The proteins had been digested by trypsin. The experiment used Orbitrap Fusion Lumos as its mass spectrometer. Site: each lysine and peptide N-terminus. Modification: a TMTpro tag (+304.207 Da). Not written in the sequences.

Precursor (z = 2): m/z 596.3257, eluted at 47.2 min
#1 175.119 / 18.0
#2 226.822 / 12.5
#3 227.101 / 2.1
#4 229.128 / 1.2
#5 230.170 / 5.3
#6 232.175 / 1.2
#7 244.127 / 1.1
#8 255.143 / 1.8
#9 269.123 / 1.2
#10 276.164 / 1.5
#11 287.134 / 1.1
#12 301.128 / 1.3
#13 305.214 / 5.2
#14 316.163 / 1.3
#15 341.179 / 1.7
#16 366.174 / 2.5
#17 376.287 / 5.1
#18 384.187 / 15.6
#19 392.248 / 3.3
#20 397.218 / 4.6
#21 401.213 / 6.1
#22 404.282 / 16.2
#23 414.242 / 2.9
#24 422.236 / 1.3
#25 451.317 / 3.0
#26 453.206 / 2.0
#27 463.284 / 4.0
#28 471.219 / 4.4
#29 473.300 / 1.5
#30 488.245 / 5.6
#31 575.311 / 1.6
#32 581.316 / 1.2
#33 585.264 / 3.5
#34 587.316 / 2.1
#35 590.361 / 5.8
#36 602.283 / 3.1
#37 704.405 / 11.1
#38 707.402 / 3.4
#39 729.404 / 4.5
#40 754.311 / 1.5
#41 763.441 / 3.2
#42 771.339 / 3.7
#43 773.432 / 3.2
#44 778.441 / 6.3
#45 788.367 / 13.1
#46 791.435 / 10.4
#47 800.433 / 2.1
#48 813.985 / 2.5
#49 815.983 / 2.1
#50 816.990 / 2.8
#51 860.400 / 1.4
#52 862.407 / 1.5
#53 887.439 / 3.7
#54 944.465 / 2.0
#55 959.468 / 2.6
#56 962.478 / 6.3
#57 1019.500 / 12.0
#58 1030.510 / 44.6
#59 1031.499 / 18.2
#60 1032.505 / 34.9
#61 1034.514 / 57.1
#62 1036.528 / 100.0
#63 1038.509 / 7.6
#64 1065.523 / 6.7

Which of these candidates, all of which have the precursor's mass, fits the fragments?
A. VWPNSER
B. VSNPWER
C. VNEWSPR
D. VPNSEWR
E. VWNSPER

Candidate E.

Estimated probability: 0.99
Peak identities: y1 175.119; y2-NH3 287.134; tag ion 305.214; a1 376.287; y3-NH3 384.187; y3 401.213; b1 404.282; y4-NH3 471.219; y4 488.245; y5-NH3 585.264; precursor-H2O++ 587.316; b2 590.361; y5 602.283; b3 704.405; a4 763.441; y6-NH3 771.339; b4-H2O 773.432; y6 788.367; b4 791.435